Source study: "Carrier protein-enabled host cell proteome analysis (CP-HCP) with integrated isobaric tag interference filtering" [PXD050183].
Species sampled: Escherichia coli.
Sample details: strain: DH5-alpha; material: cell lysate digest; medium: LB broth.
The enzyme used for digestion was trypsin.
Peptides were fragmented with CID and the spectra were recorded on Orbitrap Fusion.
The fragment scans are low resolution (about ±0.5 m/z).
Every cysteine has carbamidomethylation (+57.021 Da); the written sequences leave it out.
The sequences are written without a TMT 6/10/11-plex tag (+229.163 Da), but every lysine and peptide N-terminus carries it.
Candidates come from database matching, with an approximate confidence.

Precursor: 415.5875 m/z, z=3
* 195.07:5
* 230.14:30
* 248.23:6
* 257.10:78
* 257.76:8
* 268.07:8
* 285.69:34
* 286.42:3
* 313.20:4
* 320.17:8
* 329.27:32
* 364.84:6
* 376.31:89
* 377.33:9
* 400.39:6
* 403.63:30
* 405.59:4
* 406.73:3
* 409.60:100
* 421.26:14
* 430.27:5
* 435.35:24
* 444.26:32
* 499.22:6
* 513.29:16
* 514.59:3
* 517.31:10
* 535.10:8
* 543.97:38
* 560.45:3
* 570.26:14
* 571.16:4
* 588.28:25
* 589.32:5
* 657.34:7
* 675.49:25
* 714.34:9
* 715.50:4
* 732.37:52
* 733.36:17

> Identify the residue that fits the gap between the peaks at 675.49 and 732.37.
The two peaks differ by 56.88; this matches glycine (G), residue mass 57.02.

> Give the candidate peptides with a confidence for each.
SISASGHK (very high, 99%)

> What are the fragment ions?
precursor-18^3 (409.60), y1 (376.31), y2^2 (257.10), b6 (732.37), y3^2 or b4-18^2 (285.69), y4^2 (329.27), b4 (588.28), b5 (675.49), b7^2 (435.35), b6+i (733.36), y2 (513.29), y3 or b4-18 (570.26), b3 (517.31), b6-18 (714.34), y1+i (377.33), y4-18^2 (320.17), b3-18 (499.22), y5^2 (364.84), b4+i (589.32), b2 (430.27), b6-18+i (715.50)